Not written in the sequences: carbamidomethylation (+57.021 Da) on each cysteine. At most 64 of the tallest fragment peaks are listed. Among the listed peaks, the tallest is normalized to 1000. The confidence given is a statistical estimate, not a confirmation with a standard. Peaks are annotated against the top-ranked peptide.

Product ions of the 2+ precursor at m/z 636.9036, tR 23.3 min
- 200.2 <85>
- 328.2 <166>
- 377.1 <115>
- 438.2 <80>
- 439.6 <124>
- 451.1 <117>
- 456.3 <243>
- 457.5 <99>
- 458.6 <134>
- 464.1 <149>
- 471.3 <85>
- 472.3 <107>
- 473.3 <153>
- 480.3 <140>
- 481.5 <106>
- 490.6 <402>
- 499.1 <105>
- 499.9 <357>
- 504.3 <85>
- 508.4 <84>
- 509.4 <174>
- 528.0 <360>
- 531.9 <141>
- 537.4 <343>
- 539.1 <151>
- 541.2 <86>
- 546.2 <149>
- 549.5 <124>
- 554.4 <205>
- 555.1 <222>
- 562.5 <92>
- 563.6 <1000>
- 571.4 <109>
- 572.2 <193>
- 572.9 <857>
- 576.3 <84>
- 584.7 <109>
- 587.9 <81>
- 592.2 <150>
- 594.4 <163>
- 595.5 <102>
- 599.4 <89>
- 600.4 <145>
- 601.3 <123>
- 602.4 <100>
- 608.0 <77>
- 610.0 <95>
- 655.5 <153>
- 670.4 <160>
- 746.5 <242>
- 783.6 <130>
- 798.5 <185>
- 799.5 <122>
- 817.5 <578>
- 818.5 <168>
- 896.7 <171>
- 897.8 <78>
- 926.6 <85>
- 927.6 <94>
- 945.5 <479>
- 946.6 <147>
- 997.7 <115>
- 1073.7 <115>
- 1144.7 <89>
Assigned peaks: 377.1 [y4]; 746.5 [y7]; 817.5 [y8]; 945.5 [y9]; 473.3 [y9 2+]; 1073.7 [y10]; 537.4 [y10 2+]; 1144.7 [y11]; 572.9 [y11 2+]; 200.2 [b2]; 328.2 [b3]; 456.3 [b4]; 655.5 [b6]; 783.6 [b7]; 896.7 [b8]; 997.7 [b9]; 528.0 [b10 2+]; 563.6 [b11 2+]; 472.3 [y5-H2O]; 600.4 [y6-H2O]; 927.6 [y9-H2O]; 509.4 [b5-H2O]; 457.5 [b4 M+1]; 818.5 [y8 M+1]; 897.8 [b8 M+1]; 946.6 [y9 M+1]
ID: KAKKAKKLTGAE
Assignment confidence: 99%
Also possible: none
Modified residues: none
Chemical formula: C56H105N17O16
Calculated monoisotopic mass: 1271.7925 Da
Matched intensity: 55%
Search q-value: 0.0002
Source protein: Elongation factor 3 (tef3, O94489)
Residues: 1013-1024
Taxon: Schizosaccharomyces pombe
Measured neutral mass: 1271.793 Da

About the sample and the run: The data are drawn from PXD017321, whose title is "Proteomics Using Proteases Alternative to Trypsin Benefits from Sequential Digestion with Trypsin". Organism of origin: Schizosaccharomyces pombe OY26. Recorded for this sample: strain: oy26; material: whole cell lysate; extract: in-gel digest with GluC. The peptides result from digestion with Glu-C. MS2 spectra: CID, acquired on LTQ Orbitrap Elite. Fragment masses are of low resolution, good to about 0.5 m/z.